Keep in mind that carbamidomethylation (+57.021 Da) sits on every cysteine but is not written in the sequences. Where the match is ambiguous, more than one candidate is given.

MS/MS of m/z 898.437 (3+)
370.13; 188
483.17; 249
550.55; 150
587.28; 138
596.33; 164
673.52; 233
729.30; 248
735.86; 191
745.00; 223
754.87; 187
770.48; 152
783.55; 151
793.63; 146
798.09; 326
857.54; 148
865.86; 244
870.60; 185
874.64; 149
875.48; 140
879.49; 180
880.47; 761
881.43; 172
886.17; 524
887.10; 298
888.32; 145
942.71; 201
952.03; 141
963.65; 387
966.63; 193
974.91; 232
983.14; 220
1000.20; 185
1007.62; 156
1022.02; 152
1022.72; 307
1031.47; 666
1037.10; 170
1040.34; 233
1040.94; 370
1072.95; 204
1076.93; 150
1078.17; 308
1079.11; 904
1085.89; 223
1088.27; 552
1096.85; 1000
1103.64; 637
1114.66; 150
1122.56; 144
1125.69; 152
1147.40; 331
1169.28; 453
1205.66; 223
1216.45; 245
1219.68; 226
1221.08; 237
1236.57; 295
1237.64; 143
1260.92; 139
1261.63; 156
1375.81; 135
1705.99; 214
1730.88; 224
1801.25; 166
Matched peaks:
y8: 963.65
y10: 1205.66
y18 2+: 1040.94
y19 2+: 1096.85
b14 2+: 745.00
b16: 1730.88
b16 2+: 865.86
b20 2+: 1103.64
b21 2+: 1169.28
b22 2+: 1219.68
y18-H2O 2+: 1031.47
b4-H2O: 370.13
b5-H2O: 483.17
b6-H2O: 596.33
b14-H2O 2+: 735.86
y6 or b7: 729.30
y17 2+ or b18 2+: 983.14
Sequence: ESNGLIDSVTDDEILEAYQLMTTK(+8)
Confidence: 90%
PTMs: a heavy SILAC label on K24 | Molecular formula: C108[13C]6H185N25[15N]2O45S | Calculated mass: 2692.2881 Da | Bond coverage: 7 of 23 | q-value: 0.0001 | Source protein: Threonine synthase (thrC, A0A0H3KG89) | Protein's organism: Staphylococcus aureus | Observed mass: 2692.289 Da

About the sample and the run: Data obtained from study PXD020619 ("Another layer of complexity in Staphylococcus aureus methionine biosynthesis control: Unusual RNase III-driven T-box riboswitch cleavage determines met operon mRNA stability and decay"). Sample origin: Staphylococcus aureus subsp. aureus str. Newman. The peptides result from digestion with trypsin. Fragmentation | CID. Fragments were measured at unit resolution, so match them within 0.5 m/z.